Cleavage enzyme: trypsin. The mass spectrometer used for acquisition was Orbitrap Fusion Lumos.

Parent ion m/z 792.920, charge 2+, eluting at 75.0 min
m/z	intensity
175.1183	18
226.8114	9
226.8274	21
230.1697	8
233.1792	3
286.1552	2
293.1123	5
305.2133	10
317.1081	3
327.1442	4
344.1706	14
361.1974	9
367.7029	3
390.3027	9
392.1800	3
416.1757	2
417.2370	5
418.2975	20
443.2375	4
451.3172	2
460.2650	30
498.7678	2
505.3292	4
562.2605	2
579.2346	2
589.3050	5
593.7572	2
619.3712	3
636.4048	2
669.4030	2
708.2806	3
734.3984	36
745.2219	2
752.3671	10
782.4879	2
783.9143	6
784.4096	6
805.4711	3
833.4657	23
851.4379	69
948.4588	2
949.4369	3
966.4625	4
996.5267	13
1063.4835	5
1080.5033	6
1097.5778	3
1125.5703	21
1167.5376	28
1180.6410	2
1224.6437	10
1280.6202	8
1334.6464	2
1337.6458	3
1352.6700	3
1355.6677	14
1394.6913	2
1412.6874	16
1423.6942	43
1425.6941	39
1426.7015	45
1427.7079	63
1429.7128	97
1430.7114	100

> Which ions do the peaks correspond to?
y1 +R = 175.1183, y2 +W = 361.1974, y3 +V = 460.2650, y4 +E = 589.3050, y5 +Y = 752.3671, y6 +V = 851.4379, y7 +D = 966.4625, y8 +N = 1080.5033, y9 +S = 1167.5376, b1 +[+304.2071]-L = 418.2975, b2 +S = 505.3292, b3 +N = 619.3712, b4 +D = 734.3984, b5 +V = 833.4657, b6 +Y = 996.5267, b7 +E = 1125.5703, b8 +V = 1224.6437, y2-NH3 = 344.1706, y3-NH3 = 443.2375, y7-H2O = 948.4588, y7-NH3 = 949.4369, y8-NH3 = 1063.4835, a1 = 390.3027, a5 = 805.4711, a7 = 1097.5778, p-H2O++ = 783.9143, p-NH3++ = 784.4096, internal SND = 317.1081, internal VYE = 392.1800, internal SNDV = 416.1757, whole tag = 305.2133

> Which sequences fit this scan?
[+304.2071]-LSNDVYEVWR (near certain)

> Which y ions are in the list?
y1, y2, y3, y4, y5, y6, y7, y8 and y9.

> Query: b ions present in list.
b1, b2, b3, b4, b5, b6, b7 and b8.

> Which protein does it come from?
N-acetyltransferase domain-containing protein (Bd2465, Q6MKD4), residues 21 to 30.

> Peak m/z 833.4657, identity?
That's b5 at m/z 833.4657, in other words the first 5 residues (LSNDV), charge 1+.